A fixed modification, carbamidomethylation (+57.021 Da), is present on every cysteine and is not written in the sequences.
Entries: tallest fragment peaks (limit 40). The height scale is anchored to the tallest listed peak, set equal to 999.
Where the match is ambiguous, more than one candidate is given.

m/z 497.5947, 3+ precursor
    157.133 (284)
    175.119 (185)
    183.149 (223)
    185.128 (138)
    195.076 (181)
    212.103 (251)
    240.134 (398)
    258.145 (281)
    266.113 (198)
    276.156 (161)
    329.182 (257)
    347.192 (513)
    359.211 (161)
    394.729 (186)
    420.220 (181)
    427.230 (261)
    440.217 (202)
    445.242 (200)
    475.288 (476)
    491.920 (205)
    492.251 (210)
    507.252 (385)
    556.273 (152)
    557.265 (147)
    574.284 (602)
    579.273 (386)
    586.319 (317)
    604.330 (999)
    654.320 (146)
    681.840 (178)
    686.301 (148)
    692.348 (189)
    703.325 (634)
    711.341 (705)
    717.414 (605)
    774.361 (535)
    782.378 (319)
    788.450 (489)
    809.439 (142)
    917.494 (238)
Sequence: KGGTTEEAIEKAEK, probability 0.99
PTMs: none
Molecular formula: C62H107N17O25
Calculated mass: 1489.7624 Da
Mass error: -0.1 ppm
Intensity explained: 66%
Bond coverage: 9 of 13
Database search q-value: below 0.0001
Protein match: Leucine--tRNA ligase (leuS, Q5LMY0)
Species: Ruegeria pomeroyi
Observed mass: 1489.762 Da
Residues the ladder does not order: G2-T5, E13-K14
Identified fragments:
  276.156 y2
  347.192 y3
  475.288 y4
  604.330 y5
  717.414 y6
  359.211 y6^2
  788.450 y7
  394.729 y7^2
  917.494 y8
  681.840 y13^2
  445.242 b5
  574.284 b6
  703.325 b7
  774.361 b8
  258.145 y2-H2O
  329.182 y3-H2O
  586.319 y5-H2O
  427.230 b5-H2O
  556.273 b6-H2O
  686.301 b7-NH3
  491.920 p-NH3^3
  157.133 AI-CO internal
  185.128 AI internal
  492.251 p-NH3^3 isotope
Looks chimeric with: NPAGFSSTGR (2+, m/z 497.24): y1 175.119, b2 212.103, y4 420.220, y5 507.252, y6 654.320, y7 711.341, y8 782.378

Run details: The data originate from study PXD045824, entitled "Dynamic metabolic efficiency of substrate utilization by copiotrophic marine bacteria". The study covers Alteromonas macleodii and Ruegeria pomeroyi DSS-3. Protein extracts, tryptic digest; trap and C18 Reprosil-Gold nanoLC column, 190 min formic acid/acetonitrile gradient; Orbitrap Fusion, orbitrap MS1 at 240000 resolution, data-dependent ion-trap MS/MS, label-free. Conditions of this sample: strain: DSS-3; material: cells; medium: glucose + acetate. The peptides result from digestion with trypsin. Spectra were acquired on Orbitrap Fusion.